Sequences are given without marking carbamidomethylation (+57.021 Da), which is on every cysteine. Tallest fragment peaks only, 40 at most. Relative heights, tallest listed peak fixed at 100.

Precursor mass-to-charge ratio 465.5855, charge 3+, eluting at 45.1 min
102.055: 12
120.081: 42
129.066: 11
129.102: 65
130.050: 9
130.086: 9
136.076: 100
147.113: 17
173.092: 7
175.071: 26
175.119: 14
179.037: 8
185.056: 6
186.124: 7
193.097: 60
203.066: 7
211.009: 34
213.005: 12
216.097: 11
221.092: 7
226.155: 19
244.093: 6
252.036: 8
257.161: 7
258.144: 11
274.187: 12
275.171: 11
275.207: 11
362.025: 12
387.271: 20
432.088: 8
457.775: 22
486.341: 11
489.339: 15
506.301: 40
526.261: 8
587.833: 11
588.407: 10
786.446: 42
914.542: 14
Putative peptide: GYYPKGGGEVIVR (99%)
Precursor error: -0.5 ppm | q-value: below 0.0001 | From protein: RNA 3'-terminal phosphate cyclase (RtcA, Q9D7H3) | Location: 159-171 | Measured neutral mass: 1393.735 Da | Stretches of unproven order: G1-Y2, G6-E9
Fragment ions: y1 (175.119) | y2 (274.187) | y3 (387.271) | y4 (486.341) | y8 (786.446) | y9 (914.542) | y9++ (457.775) | y10++ (506.301) | y11++ (587.833) | b2 (221.092) | y2-NH3 (257.161) | a2 (193.097) | KG internal (186.124) | PK internal (226.155) | GGE internal (244.093) | PKGGGE internal (526.261) | immonium E (102.055) | immonium Y (136.076)

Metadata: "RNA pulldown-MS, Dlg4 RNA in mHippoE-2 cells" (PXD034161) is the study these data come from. Sample source (organism): Mus musculus. Experimental condition: strain: mHippoE-2; material: hippocampal cell line lysate; extract: RNA pulldown, streptavidin-agarose, biotin elution. Protein cleavage by trypsin. Instrument of acquisition: Q Exactive HF.